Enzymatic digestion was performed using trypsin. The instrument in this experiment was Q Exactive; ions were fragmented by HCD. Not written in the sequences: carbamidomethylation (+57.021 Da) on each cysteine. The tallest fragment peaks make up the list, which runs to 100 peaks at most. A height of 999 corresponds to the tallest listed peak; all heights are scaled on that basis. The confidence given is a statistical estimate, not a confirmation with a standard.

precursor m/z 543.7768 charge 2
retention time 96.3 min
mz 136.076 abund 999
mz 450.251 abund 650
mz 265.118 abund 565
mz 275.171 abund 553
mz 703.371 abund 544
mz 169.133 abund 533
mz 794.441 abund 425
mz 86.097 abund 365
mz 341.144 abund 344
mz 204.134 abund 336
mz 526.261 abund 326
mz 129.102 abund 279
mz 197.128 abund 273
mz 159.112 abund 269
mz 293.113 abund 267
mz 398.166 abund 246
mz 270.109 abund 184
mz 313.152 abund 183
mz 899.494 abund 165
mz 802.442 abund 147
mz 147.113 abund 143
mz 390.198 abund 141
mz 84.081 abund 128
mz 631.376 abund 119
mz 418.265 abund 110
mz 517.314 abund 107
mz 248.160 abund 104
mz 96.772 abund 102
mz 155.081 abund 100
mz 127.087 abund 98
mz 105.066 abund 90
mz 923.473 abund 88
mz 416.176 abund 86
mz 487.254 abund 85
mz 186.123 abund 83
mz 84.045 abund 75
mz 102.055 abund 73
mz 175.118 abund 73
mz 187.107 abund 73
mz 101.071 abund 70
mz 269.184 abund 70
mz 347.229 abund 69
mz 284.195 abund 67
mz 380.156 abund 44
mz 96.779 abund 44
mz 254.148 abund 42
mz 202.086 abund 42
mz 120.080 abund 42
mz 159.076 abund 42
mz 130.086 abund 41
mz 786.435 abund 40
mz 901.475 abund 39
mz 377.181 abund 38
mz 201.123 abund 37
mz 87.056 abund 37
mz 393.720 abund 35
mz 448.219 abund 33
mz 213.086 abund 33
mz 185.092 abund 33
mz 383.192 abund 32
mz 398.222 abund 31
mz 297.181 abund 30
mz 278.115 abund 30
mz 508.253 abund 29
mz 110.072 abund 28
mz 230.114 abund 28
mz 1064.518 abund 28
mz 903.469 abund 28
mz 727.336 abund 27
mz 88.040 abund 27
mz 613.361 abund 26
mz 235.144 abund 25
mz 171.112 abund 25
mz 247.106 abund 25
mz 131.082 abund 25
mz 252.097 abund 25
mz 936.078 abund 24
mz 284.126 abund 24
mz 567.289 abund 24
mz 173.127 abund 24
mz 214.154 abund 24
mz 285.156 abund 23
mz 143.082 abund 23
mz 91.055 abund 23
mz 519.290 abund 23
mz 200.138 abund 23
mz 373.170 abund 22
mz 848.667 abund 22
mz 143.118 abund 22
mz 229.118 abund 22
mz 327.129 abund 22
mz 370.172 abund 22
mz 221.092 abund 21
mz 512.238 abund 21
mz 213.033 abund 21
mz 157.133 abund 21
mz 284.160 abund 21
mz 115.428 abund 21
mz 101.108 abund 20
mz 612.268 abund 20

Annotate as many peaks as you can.
147.11 y1 +K, 248.16 y2 +T, 347.23 y3 +V, 418.27 y4 +A, 631.38 y6 +NV, 794.44 y7 +Y, 923.47 y8 +E, 293.11 b2 +YE, 129.10 y1-H2O, 130.09 y1-NH3, 201.12 y4-NH3++, 613.36 y6-H2O, 265.12 a2, 285.16 int(NVA), 377.18 int(YNV), 448.22 int(YNVA), 84.05 imm(E-H2O), 84.08 imm(K-NH3), 87.06 imm(N), 101.11 imm(K), 102.06 imm(E), 136.08 imm(Y)

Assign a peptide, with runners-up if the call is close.
YEYNVAVTK
Reliability: almost certain
Could also be: none

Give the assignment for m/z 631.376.
m/z 631.376 is identified as y6, representing the last 6 residues (NVAVTK), charge 1+.

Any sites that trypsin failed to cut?
Missed cleavages: none.